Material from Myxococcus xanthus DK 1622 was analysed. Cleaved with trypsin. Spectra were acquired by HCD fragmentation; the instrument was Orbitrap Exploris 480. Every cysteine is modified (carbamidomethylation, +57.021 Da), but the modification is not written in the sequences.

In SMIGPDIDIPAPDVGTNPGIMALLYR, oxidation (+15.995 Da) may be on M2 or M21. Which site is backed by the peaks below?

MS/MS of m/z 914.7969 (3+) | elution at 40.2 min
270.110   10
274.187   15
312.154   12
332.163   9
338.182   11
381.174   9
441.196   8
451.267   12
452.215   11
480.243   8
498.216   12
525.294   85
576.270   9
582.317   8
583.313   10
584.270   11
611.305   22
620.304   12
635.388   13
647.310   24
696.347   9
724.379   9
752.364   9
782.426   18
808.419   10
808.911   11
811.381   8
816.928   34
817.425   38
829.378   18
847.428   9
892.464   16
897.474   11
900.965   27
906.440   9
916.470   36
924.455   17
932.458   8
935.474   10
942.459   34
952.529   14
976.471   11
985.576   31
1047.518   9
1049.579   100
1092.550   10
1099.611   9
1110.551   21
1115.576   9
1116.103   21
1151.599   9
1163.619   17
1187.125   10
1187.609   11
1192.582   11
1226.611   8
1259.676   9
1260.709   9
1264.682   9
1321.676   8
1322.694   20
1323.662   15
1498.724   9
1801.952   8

The modified site is M21, giving SMIGPDIDIPAPDVGTNPGIM(+15.99)ALLYR. The fragment evidence, y9++ at 525.294, b9 at 942.459 and y9 at 1049.579, agrees with M21 but not with M2.

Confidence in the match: 0.99
Peak labels: 338.182 y2, 451.267 y3, 635.388 y5, 782.426 y6, 952.529 y8, 1049.579 y9, 525.294 y9++, 1163.619 y10, 582.317 y10++, 1264.682 y11, 816.928 y15++, 900.965 y17++, 332.163 b3, 829.378 b8, 942.459 b9, 1110.551 b11, 985.576 y9-CH4SO, 808.419 y15-NH3++, 892.464 y17-NH3++, 696.347 b7-H2O, 924.455 b9-H2O, 1092.550 b11-H2O, 270.110 internal GPD, 312.154 internal PDV, 381.174 internal PAPD, 441.196 internal PDID, 480.243 internal PAPDV, 584.270 internal PDVGTN, 817.425 y15++ isotope